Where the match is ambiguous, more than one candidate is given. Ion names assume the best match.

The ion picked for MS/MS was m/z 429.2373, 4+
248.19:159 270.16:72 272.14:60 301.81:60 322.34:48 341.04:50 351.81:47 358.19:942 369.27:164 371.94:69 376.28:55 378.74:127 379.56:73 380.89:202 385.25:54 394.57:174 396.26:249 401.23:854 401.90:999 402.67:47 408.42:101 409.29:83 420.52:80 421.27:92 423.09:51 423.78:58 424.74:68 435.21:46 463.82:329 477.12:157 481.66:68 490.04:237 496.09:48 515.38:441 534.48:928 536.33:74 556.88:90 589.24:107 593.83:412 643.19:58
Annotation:
m/z 272.14: y2 +PR
m/z 643.19: y5 +FSH
m/z 378.74: y6^2+ +L
m/z 435.21: y7^2+ +I
m/z 463.82: y8^2+ +G
m/z 556.88: y9^2+ +W
m/z 515.38: b3 +[TMT6plex]-LGD
m/z 536.33: b8^2+
Proposed sequence: [TMT6plex]-LGDSWGILFSHPR, probability 0.99
Elemental formula: C77[13C]4H121N20[15N]O20
Monoisotopic mass: 1712.9201 Da
Error: -0.0 ppm
Share of listed intensity explained: 15%
Protein's organism: Mus musculus
Peptide ends: one end was not made by the enzyme
Order not shown by the fragments: L1-D3, F9-H11, P12-R13

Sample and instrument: Origin (species): Mus musculus. Proteolysis: trypsin. Precursors were fragmented using CID. Fragment m/z values are accurate only to about 0.5.